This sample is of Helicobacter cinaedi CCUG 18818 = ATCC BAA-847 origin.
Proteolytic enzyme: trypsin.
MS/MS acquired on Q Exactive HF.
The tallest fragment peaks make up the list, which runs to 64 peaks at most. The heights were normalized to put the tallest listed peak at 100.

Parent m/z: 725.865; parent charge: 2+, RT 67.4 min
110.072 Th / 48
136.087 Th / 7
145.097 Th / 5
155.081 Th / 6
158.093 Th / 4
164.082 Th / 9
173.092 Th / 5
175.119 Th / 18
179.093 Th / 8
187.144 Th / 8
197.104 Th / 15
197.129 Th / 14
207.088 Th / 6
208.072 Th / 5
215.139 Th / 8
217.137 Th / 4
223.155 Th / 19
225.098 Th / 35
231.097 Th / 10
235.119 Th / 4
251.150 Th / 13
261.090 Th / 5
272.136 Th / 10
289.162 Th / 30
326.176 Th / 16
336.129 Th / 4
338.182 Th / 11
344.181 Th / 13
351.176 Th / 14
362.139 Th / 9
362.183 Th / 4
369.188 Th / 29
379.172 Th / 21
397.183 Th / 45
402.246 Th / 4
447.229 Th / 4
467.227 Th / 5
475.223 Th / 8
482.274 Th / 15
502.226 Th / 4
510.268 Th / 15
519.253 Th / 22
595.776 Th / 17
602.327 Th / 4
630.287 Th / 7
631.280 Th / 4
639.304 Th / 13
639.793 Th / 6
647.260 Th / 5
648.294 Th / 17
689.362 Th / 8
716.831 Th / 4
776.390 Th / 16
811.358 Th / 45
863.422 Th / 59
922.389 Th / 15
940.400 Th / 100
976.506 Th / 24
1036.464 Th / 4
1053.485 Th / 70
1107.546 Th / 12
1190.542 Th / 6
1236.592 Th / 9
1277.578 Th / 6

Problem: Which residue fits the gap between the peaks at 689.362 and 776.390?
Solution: That is a gap of 87.028, so it matches serine (S) (residue mass 87.032).

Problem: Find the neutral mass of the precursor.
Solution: The value is 1449.715 Da, the product of (m/z − 1.00728) and 2.

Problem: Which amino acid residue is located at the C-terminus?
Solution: Arginine [R].

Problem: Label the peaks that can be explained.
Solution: 175.119 [y1], 402.246 [y3], 602.327 [y5], 689.362 [y6], 776.390 [y7], 863.422 [y8], 976.506 [y9], 1107.546 [y10], 1236.592 [y11], 215.139 [b2], 344.181 [b3], 475.223 [b4], 158.093 [y1-NH3], 197.129 [b2-H2O], 187.144 [a2], 447.229 [a4], 362.139 [int TEM]

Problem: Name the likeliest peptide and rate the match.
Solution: ITEMISSSAENIR (95%)

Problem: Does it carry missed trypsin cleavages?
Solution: None.

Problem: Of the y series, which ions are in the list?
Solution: y1, y3, y5, y6, y7, y8, y9, y10 and y11.

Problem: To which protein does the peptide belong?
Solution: Methyl-accepting chemotaxis protein (HCBAA847_0051, A0AAI8MKM9), residues 365 to 377.